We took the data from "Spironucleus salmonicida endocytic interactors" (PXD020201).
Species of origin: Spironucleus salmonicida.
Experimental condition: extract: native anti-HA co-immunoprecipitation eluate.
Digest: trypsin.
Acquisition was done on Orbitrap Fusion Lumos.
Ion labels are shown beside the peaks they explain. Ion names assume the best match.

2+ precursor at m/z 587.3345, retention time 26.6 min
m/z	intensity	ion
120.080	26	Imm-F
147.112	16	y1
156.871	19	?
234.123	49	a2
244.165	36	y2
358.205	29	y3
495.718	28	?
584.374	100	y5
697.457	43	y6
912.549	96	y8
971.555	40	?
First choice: NFNTIIINPK (confidence 0.99)
Formula: C54H88N14O15 | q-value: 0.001 | Precursor neutral mass: 1172.654 Da